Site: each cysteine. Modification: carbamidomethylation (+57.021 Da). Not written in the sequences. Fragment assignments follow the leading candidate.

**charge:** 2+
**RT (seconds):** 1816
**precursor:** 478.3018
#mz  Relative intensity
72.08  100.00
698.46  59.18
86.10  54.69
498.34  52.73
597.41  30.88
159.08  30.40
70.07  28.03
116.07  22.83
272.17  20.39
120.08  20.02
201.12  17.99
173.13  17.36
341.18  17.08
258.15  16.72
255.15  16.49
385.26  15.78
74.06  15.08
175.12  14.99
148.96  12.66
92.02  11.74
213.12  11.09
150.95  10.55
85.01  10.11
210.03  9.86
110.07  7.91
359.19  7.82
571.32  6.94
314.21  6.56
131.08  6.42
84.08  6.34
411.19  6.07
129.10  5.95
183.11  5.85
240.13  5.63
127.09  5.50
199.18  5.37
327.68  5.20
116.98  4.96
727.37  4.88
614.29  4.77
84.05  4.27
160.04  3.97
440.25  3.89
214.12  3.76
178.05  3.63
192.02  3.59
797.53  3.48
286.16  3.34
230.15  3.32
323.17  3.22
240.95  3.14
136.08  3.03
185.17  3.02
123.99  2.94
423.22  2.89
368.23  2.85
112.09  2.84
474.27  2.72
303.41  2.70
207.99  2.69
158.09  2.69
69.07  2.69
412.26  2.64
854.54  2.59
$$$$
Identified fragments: 72.08 is Imm-V; 698.46 is y6; 86.10 is Imm-L/I; 498.34 is y4; 597.41 is y5; 159.08 is b2; 70.07 is Imm-P; 272.17 is y2; 201.12 is internal-VT; 173.13 is internal-VT-28; 341.18 is b4-18; 258.15 is b3; 255.15 is y2-17; 385.26 is y3; 74.06 is a1; 175.12 is y1; 359.19 is b4; 314.21 is internal-TVI; 131.08 is a2; 183.11 is internal-VT-18; 240.13 is b3-18; 440.25 is b5-18; 797.53 is y7; 230.15 is a3; 368.23 is y3-17; 112.09 is Imm-R-17; 158.09 is y1-17; 854.54 is y8
Hits:
  TGVTVIIPR, very high
Calculated mass: 954.5862 Da | Mass error: +3.0 ppm | Bonds covered: 8 of 8

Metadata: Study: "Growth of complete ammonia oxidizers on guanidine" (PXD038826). Species of origin: Candidatus Nitrospira inopinata. Proteolysis: trypsin. Instrument: Q Exactive HF (fragmentation by HCD).